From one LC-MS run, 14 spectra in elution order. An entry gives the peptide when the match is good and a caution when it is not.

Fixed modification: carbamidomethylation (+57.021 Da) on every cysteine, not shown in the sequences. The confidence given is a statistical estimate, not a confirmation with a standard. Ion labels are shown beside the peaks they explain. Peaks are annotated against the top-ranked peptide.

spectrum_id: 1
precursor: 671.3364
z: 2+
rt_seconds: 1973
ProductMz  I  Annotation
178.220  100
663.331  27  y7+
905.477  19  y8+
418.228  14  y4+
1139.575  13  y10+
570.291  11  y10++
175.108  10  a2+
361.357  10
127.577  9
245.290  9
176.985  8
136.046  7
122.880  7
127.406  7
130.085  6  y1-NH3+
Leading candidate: TTSFK(gg)GTSPSSK
Conf.: 90%

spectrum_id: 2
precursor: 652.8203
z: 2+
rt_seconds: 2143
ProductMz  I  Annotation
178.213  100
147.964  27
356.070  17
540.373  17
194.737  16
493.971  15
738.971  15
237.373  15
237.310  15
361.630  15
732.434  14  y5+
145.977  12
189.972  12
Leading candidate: VDDNEETIK(gg)K
Conf.: 50%
Not ruled out: VDDNEETIKK(gg) - 10%
Same sequence; the site is what is uncertain.

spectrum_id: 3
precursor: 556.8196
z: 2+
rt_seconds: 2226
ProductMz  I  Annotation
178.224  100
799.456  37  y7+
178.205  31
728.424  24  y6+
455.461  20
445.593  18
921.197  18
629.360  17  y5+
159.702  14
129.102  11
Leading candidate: AK(gg)AVVAFHR
Conf.: 90%

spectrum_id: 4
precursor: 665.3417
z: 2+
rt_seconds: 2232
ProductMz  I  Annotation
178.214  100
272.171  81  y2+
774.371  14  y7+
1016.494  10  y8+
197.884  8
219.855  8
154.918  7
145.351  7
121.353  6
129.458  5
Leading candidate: EALK(gg)QSATDPR
Conf.: 90%

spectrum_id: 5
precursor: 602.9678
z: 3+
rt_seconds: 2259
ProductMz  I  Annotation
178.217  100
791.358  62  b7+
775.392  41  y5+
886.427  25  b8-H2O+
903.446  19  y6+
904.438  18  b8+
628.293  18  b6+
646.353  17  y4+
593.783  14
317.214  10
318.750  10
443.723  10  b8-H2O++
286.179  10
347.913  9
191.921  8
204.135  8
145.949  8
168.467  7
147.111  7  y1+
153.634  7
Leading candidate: KPESEGYLQEEK(gg)QK
Conf.: 85%

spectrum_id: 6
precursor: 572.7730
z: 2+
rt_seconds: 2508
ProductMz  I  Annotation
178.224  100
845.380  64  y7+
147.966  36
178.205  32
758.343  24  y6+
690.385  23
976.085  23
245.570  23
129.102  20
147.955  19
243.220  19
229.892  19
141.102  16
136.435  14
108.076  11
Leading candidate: GK(gg)SSFFSDR
Conf.: 90%

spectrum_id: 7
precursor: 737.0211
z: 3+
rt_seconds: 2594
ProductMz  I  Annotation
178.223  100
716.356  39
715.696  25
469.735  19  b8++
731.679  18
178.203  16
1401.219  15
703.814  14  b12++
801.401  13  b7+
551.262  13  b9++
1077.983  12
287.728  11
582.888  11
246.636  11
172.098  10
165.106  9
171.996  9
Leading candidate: RGQTCVVHYTGM(ox)LEDGK(gg)K
Conf.: 45%
Not ruled out: RGQTCVVHYTGM(ox)LEDGKK(gg) - 10%
Same sequence; the site is what is uncertain.

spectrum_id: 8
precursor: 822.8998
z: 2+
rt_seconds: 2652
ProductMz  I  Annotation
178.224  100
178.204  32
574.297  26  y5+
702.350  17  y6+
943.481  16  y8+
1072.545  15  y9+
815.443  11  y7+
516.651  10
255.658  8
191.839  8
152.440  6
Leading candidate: SNEK(gg)EQLQGLNDR
Conf.: 90%

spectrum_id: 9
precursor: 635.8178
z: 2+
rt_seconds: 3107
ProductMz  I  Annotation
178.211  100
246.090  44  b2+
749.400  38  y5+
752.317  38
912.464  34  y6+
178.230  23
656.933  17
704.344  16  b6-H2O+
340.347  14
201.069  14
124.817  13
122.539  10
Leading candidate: MNLYSLCK(gg)K
Conf.: 80%
Not ruled out: MNLYSLCKK(gg) - 5%
Same sequence; the site is what is uncertain.

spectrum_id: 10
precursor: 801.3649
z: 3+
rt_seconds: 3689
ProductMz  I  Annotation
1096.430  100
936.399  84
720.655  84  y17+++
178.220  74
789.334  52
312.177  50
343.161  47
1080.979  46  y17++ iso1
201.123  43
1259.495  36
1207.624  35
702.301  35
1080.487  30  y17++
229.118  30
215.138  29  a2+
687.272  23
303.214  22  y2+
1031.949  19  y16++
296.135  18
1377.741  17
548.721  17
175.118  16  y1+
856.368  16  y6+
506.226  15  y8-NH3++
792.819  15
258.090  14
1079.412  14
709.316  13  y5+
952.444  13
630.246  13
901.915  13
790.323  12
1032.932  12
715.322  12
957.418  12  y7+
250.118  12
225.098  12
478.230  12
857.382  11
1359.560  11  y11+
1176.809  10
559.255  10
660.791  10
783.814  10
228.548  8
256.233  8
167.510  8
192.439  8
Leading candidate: ELPCTSLK(gg)SEDATFMCDKR
Conf.: 90%

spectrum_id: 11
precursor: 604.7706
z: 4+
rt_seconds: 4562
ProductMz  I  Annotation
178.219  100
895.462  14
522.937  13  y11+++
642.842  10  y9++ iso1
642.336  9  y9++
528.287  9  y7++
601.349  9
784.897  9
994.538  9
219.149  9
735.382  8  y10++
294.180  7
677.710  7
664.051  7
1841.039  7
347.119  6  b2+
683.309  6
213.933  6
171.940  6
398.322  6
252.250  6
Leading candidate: CWESGDDPWVEHAK(gg)WFPR
Conf.: 90%

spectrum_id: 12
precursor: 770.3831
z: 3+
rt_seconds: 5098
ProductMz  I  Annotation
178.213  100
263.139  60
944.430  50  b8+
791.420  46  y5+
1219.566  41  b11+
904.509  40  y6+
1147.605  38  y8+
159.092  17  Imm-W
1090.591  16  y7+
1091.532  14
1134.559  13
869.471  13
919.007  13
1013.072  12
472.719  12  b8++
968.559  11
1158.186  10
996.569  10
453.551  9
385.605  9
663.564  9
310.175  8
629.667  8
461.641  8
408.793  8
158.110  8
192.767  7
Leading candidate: RSEVEEVDFAGWLCK(gg)TLR
Conf.: 90%

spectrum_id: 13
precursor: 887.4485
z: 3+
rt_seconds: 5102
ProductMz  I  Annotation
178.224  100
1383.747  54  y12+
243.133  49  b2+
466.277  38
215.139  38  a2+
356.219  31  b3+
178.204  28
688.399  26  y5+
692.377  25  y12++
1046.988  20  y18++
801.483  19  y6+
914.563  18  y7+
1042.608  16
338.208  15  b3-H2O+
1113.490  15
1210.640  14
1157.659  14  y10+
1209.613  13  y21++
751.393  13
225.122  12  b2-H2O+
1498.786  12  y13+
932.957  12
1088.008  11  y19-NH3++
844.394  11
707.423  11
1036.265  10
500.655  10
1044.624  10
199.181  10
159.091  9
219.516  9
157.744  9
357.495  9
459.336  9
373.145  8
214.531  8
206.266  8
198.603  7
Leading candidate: EIILVDDYSNDPEDGALLGK(gg)IEK
Conf.: 80%
Not ruled out: EIILVDDYSNDPEDGALLGKIEK(gg) - 10%
Same sequence; the site is what is uncertain.

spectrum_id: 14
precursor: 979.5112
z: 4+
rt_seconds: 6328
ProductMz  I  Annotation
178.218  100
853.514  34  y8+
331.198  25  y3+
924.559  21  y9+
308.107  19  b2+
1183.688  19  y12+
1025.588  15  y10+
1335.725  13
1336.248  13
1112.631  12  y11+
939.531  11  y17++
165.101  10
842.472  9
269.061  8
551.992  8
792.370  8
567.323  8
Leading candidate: FCSGDLGPEGILPDTHLLDPLLK(gg)EASTAPLAQIPSK
Conf.: 60%

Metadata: Derived from Homo sapiens. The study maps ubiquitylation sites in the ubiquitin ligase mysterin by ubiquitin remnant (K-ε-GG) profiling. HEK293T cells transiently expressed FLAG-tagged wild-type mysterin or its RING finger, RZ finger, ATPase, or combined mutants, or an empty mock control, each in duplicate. Recorded for this sample: strain: HEK293T; material: cells; genotype: mysterin RZ finger mutant (H4509A) overexpression; extract: K-ε-GG ubiquitin remnant peptide enrichment. Proteolysis: trypsin. Which instrument and fragmentation? Orbitrap Fusion Lumos and HCD.